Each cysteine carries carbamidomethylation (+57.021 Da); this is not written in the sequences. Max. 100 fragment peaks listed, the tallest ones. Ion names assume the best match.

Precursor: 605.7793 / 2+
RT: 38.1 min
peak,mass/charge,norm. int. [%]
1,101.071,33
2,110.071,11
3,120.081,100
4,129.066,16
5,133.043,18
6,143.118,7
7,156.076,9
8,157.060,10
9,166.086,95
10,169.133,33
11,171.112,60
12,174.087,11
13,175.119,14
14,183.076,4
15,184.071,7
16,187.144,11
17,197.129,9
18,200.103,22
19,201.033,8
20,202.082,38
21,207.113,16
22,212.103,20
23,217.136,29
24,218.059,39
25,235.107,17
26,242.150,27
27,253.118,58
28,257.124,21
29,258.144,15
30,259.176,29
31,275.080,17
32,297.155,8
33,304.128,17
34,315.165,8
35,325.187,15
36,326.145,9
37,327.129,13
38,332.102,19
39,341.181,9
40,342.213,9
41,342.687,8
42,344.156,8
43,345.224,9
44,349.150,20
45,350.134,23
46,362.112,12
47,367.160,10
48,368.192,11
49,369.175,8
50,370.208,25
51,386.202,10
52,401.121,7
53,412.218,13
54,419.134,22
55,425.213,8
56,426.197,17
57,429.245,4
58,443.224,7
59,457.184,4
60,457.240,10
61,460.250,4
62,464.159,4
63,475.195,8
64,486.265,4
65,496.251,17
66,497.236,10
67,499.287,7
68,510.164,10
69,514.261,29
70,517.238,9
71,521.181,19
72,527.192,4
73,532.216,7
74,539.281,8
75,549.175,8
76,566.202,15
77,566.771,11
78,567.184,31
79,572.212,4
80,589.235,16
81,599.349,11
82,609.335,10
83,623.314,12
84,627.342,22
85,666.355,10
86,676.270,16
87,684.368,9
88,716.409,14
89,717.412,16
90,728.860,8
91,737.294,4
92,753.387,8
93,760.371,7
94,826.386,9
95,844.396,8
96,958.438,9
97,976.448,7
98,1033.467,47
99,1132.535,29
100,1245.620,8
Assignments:
mz,ion
166.086,y1+
253.118,y2+
367.160,y3+
527.192,y4+
171.112,b2+
242.150,b3+
370.208,b4+
457.240,b5+
514.261,b6+
627.342,b7+
684.368,b8+
844.396,b9+
958.438,b10+
235.107,y2-H2O+
349.150,y3-H2O+
350.134,y3-NH3+
510.164,y4-NH3+
566.202,y5-H2O+
567.184,y5-NH3+
737.294,y7-NH3+
496.251,b6-H2O+
497.236,b6-NH3+
609.335,b7-H2O+
666.355,b8-H2O+
826.386,b9-H2O+
143.118,a2+
342.213,a4+
429.245,a5+
486.265,a6+
599.349,a7+
257.124,int GAQ
258.144,int SGL
315.165,int SGLG
332.102,int GCN
344.156,int GAQS
362.112,int CNS
386.202,int QSGL
419.134,int GCNS
101.071,immonium Q
120.081,immonium F
133.043,immonium C(cam)
Ranking: {"IGAQSGLGCNSF": "99%"}
Mods: only the fixed ones
Chemical formula: C50H79N15O18S
Precursor mass error: -0.6 ppm
Explained intensity: 52%
Backbone bonds with an ion: 10 of 11
Protein: Natriuretic peptides A (NPPA, P01160)
Residues: 138-149
Taxon: Homo sapiens
Measured neutral mass: 1209.544 Da
Termini: one end was not made by the enzyme

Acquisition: Sample from Homo sapiens. Cleaved with trypsin. The spectra come from Q Exactive, and fragmentation was by HCD.